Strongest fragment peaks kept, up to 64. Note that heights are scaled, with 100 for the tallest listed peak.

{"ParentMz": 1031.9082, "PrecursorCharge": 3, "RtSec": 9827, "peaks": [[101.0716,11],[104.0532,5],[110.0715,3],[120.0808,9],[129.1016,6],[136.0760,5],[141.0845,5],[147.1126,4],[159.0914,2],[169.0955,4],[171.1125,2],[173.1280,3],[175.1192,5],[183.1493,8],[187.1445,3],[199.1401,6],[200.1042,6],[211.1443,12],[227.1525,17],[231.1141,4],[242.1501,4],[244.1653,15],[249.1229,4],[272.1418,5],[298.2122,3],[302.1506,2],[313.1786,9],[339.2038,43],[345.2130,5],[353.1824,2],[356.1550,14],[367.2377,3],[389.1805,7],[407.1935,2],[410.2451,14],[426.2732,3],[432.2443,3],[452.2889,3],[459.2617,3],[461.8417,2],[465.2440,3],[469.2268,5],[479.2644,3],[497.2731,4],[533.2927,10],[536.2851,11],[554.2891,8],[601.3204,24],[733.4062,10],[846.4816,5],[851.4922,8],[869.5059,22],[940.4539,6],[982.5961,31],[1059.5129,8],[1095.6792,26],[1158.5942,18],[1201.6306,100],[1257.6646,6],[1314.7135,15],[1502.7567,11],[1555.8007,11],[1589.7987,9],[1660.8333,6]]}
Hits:
  ILLAQTTGAIIPLQASGMLPEEISLTSTPK (0.99)
PTMs: none; Molecular formula: C138H237N33O44S; Matched intensity: 69%; Bond coverage: 15 of 29; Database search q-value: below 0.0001; Protein match: Nucleoprotein TPR (TPR, A0A8V0ZIK0); Residues: 702-731; Organism: Gallus gallus; Measured neutral mass: 3092.703 Da; Order not shown by the fragments: I1-A9, P12-Q14, G17-M18, P20-E22, S24-L25
Annotation: 147.1126: y1 +K; 244.1653: y2 +P; 345.2130: y3 +T; 432.2443: y4 +S; 533.2927: y5 +T; 733.4062: y7 +SL; 846.4816: y8 +I; 1201.6306: y11 +PEE; 601.3204: y11++; 1314.7135: y12 +L; 1502.7567: y14 +GM; 1589.7987: y15 +S; 1660.8333: y16 +A; 869.5059: b9; 982.5961: b10 +I; 1095.6792: b11 +I; 129.1016: y1-H2O; 479.2644: y9-H2O++; 851.4922: b9-H2O; 183.1493: internal-IP-CO; 200.1042: internal-AQ; 211.1443: internal-IP; 242.1501: internal-LQ; 298.2122: internal-LLA; 302.1506: internal-GML; 339.2038: internal-PLQ; 426.2732: internal-LLAQ; 452.2889: internal-IPLQ; 469.2268: internal-LPEE; 497.2731: internal-PLQAS; 554.2891: internal-PLQASG; 101.0716: imm Q; 104.0532: imm M

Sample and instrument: Organism of origin: Gallus gallus. Conditions of this sample: strain: specific-pathogen-free White Leghorn; material: spleen; time: 4 days post-infection. For digestion, trypsin was used. The experiment used Q Exactive as its mass spectrometer.